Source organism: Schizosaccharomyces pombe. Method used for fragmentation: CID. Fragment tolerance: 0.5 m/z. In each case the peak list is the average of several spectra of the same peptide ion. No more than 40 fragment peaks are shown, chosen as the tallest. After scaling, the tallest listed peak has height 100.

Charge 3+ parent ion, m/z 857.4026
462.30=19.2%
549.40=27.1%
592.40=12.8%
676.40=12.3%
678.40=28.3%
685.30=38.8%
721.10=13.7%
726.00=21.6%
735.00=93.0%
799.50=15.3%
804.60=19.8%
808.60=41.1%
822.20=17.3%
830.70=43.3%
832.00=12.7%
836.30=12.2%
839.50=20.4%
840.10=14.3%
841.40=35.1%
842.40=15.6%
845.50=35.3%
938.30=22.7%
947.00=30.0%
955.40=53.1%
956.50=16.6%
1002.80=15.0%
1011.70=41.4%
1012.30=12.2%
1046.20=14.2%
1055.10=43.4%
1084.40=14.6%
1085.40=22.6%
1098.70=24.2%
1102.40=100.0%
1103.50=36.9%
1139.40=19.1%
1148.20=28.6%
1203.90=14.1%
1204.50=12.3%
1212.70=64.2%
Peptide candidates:
* SLHPLYEEDVADVFNYESSVEK | 0.99
Elemental formula: C115H168N26O41 | Calculated mass: 2569.1860 Da | Matched intensity: 74% | Bond coverage: 12 of 21 | From protein: Probable argininosuccinate lyase (argx, P50514) | Residues whose order the peaks leave open: S1-L5, Y6-V10, A11-D12
Annotated peaks:
- y9, 1102.40
- b13^2, 735.00
- b21^2, 1212.70
- y8, 955.40
- b18^2, 1055.10
- b17^2, 1011.70
- b14^2, 808.60
- b12^2, 685.30
- y9+i, 1103.50
- y7, 841.40
- b16^2, 947.00
- b20^2, 1148.20
- y6, 678.40
- y5, 549.40
- b19^2, 1098.70
- b13-H2O^2, 726.00
- y4, 462.30
- y8+i, 956.50
- y7+i, 842.40
- b14-H2O^2, 799.50
- b9 or y9-H2O, 1084.40
- b18-H2O^2, 1046.20
- b10^2, 592.40
- b12-H2O^2, 676.40
- y17^2, 1012.30